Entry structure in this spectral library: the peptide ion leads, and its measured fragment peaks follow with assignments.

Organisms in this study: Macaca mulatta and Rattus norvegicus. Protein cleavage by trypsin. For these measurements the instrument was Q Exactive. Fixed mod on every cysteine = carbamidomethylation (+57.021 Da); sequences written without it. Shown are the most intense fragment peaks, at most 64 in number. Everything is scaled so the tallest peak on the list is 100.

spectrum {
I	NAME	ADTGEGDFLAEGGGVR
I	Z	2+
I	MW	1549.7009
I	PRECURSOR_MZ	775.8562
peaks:
120.08 [10%] (immonium F);
129.10 [11%];
131.12 [11%];
136.08 [7%];
137.01 [37%];
152.02 [9%];
159.08 [14%] (a2);
161.04 [38%];
168.98 [16%];
175.12 [35%] (y1);
187.07 [36%] (b2);
244.09 [7%] (int GEG);
267.04 [9%];
327.13 [12%] (b4-H2O);
445.25 [49%] (y5);
560.30 [13%];
574.29 [40%] (y6);
645.33 [100%] (y7);
651.30 [16%];
758.41 [67%] (y8);
805.37 [35%];
905.48 [58%] (y9);
906.47 [15%];
936.41 [39%];
1020.51 [11%] (y10);
1049.48 [14%];
1077.53 [99%] (y11);
1164.51 [11%];
1188.61 [11%];
1206.58 [10%] (y12);
1207.58 [13%] (y12 isotope);
1263.59 [31%] (y13);
1278.55 [41%]
}
Match confidence: 0.99

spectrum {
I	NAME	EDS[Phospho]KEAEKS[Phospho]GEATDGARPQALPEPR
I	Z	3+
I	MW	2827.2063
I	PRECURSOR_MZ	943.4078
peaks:
198.12 [5%];
255.14 [7%] (y2-NH3);
272.17 [100%] (y2);
424.18 [11%];
439.10 [7%];
457.11 [7%];
498.26 [4%] (y4);
515.28 [4%];
535.21 [6%];
553.22 [10%];
596.33 [51%] (y11++);
624.26 [4%];
642.27 [5%] (b6-H3PO4);
651.20 [4%] (b5-H2O);
653.84 [4%] (y12++);
704.36 [3%] (y13++);
739.89 [11%] (y14++);
753.30 [8%];
771.31 [4%] (b7-H3PO4);
791.06 [5%];
796.73 [5%];
797.07 [8%];
829.39 [8%];
832.92 [19%] (y16++);
863.39 [3%];
866.08 [5%];
867.43 [23%] (y17-H3PO4++);
872.08 [41%];
876.43 [4%];
878.09 [38%];
881.40 [9%];
884.42 [7%];
898.73 [5%];
899.42 [13%];
904.74 [38%];
907.50 [9%] (y8);
910.75 [15%] (prec-H3PO4+++);
916.92 [4%];
920.50 [9%];
922.47 [4%];
931.48 [10%] (y18-H3PO4++);
932.45 [4%];
937.41 [5%] (prec-H2O+++);
996.00 [4%] (y19-H3PO4++);
1031.52 [13%] (y20-H3PO4++);
1039.45 [4%];
1040.50 [4%];
1081.01 [5%];
1082.54 [3%];
1083.54 [3%];
1087.04 [5%];
1096.04 [9%] (y21-H3PO4++);
1154.49 [4%];
1172.04 [13%];
1181.04 [10%];
1221.03 [7%];
1222.02 [7%];
1283.53 [5%];
1382.59 [3%];
1423.59 [5%];
1441.60 [4%];
1462.68 [4%];
1497.61 [4%];
1521.57 [4%]
}
Match confidence: 0.99